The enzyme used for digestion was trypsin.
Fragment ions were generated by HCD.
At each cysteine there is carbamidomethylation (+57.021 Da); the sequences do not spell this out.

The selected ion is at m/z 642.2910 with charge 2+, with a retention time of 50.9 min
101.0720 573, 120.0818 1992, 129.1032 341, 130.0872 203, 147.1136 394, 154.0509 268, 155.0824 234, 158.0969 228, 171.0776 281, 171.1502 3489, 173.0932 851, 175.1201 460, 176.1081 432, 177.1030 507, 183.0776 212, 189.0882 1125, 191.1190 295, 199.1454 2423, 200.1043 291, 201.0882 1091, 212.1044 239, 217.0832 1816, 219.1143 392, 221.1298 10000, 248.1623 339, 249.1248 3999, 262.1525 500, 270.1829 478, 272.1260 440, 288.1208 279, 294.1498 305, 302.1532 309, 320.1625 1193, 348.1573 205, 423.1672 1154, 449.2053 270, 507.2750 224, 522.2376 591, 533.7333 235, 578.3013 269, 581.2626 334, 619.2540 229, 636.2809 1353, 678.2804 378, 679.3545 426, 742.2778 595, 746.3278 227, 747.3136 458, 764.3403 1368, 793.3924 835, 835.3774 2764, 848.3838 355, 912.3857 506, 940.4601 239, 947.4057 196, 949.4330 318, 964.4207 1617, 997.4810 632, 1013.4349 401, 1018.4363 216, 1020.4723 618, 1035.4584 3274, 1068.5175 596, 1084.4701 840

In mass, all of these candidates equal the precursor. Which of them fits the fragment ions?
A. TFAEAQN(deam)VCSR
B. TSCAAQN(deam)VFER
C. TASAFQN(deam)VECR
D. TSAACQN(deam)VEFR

TFAEAQN(deam)VCSR, option A. How many b and y ions does each candidate match? 10 for A, 4 for B, 4 for C and 4 for D.

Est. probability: 99%
Assigned peaks: imm. Q 101.0720, imm. F 120.0818, int(AE-CO) 173.0932, y1 175.1201, int(AE-H2O) 183.0776, int(FA-CO) 191.1190, int(AQ) 200.1043, int(AE) 201.0882, int(FA) 219.1143, a2 221.1298, b2 249.1248, y2 262.1525, int(AEA) 272.1260, b3-H2O 302.1532, b3 320.1625, int(FAE) 348.1573, b4 449.2053, y5-NH3 619.2540, y5 636.2809, y6-H2O 746.3278, y6-NH3 747.3136, y6 764.3403, y7 835.3774, y8 964.4207, y9-NH3 1018.4363, y9 1035.4584